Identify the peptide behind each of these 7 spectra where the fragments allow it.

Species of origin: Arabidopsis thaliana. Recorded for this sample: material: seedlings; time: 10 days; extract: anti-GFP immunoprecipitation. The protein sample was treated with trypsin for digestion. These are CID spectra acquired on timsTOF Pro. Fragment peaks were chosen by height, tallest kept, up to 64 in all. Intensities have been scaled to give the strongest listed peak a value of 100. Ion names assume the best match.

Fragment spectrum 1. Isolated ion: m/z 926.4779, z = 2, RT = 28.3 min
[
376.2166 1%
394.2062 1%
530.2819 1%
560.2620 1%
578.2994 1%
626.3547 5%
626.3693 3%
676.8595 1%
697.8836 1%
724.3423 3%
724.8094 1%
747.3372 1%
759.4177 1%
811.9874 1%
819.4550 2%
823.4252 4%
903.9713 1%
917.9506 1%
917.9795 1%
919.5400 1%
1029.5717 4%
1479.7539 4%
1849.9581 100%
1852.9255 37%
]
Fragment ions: 560.2620 [y6-NH3]; 724.3423 [b7]; 917.9795 [prec-NH3^2]; 1029.5717 [y10]
ID: (cam)-VGGSTHQVPIEIGSTQGK (very weak, 20%) or VGGSTH(cam)QVPIEIGSTQGK (very weak, 15%)
Same sequence; the site is what is uncertain.

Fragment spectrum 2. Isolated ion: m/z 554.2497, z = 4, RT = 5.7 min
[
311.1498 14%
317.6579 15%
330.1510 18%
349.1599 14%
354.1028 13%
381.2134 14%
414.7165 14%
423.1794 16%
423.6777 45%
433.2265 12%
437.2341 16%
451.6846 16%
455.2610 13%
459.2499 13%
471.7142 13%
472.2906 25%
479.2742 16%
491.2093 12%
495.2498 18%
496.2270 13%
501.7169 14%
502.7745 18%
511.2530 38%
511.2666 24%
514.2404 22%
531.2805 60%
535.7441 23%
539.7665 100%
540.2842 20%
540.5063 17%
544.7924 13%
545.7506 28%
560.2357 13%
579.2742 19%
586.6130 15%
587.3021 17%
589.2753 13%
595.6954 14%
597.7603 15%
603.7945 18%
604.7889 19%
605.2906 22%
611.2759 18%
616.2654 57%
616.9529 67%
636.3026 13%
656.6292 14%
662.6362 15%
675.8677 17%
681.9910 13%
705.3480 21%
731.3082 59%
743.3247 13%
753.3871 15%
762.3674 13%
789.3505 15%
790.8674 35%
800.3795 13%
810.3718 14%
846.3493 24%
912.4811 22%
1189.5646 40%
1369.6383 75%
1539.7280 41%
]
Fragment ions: 423.1794 [b6]; 511.2530 [y11^2]; 514.2404 [y17^3]; 539.7665 [y12^2]; 560.2357 [b14-NH3^2]; 603.7945 [y13^2]; 616.9529 [y21^3]; 662.6362 [y22^3]; 731.3082 [b10]; 790.8674 [y18-NH3^2]; 1189.5646 [y13-NH3]; 1369.6383 [y14]
ID: GGGGHGGHGGGGYQGGGGRYQGGGGR (strong, 90%)
Monoisotopic mass: 2212.9608 Da
Precursor mass error: +4.0 ppm
Cleavage: one end was not made by the enzyme

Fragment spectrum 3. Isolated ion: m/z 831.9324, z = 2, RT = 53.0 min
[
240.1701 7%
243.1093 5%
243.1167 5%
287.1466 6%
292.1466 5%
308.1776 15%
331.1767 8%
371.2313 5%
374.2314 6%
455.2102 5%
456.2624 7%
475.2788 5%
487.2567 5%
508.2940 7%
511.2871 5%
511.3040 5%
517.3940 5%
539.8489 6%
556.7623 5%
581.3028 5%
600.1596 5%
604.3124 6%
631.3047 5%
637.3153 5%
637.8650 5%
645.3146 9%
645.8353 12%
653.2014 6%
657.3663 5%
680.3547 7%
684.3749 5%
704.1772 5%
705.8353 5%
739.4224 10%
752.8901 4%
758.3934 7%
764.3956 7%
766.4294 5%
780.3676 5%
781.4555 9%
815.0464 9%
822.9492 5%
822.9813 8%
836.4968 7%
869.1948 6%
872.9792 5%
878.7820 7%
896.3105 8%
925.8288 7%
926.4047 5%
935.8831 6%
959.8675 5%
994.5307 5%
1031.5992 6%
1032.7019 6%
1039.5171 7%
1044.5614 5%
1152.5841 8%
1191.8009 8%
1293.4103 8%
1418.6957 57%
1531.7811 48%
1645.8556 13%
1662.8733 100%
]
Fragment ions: 308.1776 [b3]; 374.2314 [y3]; 511.2871 [y4]; 581.3028 [b5]; 645.3146 [b11^2]; 926.4047 [b8]; 1039.5171 [b9]; 1152.5841 [b10]; 1418.6957 [b12]; 1531.7811 [b13]; 1662.8733 [prec]
ID: HGIIC(cam)TEDLIHEIL (weak, 50%)

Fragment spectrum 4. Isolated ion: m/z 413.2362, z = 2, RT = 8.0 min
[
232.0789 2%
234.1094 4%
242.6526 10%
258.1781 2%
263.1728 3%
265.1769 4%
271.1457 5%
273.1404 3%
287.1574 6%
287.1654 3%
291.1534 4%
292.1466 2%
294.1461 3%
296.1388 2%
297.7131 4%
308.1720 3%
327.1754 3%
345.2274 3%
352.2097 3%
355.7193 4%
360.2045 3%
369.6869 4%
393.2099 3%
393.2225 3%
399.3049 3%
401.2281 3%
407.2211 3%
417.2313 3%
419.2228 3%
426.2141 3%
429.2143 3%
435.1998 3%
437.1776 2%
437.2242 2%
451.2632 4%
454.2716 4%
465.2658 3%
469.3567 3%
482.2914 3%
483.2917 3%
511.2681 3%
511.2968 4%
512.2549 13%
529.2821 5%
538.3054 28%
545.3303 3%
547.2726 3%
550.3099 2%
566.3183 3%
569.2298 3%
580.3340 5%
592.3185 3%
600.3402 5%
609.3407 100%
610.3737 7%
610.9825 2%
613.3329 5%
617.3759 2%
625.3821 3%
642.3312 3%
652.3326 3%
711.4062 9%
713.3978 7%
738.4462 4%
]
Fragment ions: 451.2632 [y3]; 538.3054 [y4]; 592.3185 [y5-NH3]; 609.3407 [y5]
ID: SKASYLR picked at isotope +1 (moderate, 80%)

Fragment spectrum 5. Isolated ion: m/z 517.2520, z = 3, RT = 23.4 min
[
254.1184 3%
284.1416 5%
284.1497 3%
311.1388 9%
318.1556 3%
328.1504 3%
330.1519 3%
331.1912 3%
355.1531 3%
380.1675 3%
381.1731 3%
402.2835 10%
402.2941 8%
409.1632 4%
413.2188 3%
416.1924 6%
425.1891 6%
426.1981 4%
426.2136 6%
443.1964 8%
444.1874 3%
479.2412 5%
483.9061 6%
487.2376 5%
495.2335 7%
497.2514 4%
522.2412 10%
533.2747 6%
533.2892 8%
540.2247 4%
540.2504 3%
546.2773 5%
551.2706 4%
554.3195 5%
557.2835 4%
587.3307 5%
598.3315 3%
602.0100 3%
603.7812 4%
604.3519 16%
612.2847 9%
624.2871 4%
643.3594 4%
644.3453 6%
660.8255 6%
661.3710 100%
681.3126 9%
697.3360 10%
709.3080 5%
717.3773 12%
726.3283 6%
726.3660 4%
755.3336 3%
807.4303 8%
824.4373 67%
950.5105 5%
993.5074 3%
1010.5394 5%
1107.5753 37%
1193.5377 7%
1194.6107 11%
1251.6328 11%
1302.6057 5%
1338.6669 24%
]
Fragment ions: 284.1416 [int. PW]; 331.1912 [y6^2]; 416.1924 [int. GSDR]; 425.1891 [b5-H2O]; 443.1964 [b5]; 497.2514 [y8-NH3^2]; 522.2412 [b6-H2O]; 540.2504 [b6]; 587.3307 [y5-NH3]; 604.3519 [y5]; 612.2847 [int. PSGSPW]; 643.3594 [y6-H2O]; 644.3453 [y6-NH3]; 660.8255 [y12-H2O^2]; 661.3710 [y6]; 726.3283 [b7]; 824.4373 [y7]; 1107.5753 [y9]; 1194.6107 [y10]; 1251.6328 [y11]; 1338.6669 [y12]
ID: (cam)-GPSGSPWYGSDRVK (moderate, 75%)

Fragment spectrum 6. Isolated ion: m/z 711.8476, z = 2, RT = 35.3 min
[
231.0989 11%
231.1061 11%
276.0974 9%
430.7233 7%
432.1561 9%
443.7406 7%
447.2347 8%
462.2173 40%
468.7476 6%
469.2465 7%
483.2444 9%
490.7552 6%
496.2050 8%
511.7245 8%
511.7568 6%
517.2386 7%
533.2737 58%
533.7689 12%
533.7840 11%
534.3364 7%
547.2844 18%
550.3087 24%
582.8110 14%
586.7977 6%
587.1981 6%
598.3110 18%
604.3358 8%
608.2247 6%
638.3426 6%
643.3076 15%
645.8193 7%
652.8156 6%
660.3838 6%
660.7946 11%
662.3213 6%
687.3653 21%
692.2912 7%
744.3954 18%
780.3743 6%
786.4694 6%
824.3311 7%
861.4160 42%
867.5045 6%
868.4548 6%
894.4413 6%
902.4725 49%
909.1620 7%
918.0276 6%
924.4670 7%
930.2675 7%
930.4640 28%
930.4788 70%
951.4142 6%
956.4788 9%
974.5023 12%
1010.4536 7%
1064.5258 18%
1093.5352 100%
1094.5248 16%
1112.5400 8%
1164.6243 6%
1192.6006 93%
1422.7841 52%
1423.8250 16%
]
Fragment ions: 231.0989 [y2]; 550.3087 [b5]; 687.3653 [b6]; 744.3954 [b7]; 902.4725 [a8]; 930.4640 [b8]; 1010.4536 [y8]; 1093.5352 [b9]; 1192.6006 [b10]
ID: AVEIHHGWYVPD (very strong, 99%)
Monoisotopic mass: 1421.6728 Da
Precursor mass error: +5.5 ppm
Cleavage: one end was not made by the enzyme

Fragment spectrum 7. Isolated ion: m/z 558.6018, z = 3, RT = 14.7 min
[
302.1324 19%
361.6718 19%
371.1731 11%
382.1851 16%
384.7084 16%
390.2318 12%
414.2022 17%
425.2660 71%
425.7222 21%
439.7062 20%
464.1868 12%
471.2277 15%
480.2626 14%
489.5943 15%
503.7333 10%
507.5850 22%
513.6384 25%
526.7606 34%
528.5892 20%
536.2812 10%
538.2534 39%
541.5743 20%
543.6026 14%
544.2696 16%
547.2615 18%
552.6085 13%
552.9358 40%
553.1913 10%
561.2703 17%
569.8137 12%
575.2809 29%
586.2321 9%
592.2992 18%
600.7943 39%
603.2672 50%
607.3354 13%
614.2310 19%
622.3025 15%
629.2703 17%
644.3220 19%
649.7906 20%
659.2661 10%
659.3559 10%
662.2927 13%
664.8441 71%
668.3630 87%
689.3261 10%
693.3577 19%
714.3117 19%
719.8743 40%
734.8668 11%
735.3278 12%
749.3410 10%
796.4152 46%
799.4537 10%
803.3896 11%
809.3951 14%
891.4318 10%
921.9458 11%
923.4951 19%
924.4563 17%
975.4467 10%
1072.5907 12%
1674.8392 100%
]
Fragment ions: 302.1324 [b4^2]; 425.2660 [y3]; 439.7062 [b6^2]; 503.7333 [b7^2]; 536.2812 [y8^2]; 552.6085 [prec-H2O^3]; 552.9358 [prec-NH3^3]; 586.2321 [b4-NH3]; 600.7943 [y9^2]; 603.2672 [b4]; 668.3630 [y5]; 693.3577 [y10^2]; 796.4152 [y6]; 924.4563 [y7]
ID: C(cam)QK(cam)EFQQDQHLR (weak, 50%) or (cam)-C(cam)QKEFQQDQHLR (very weak, 20%)
Same sequence; the site is what is uncertain.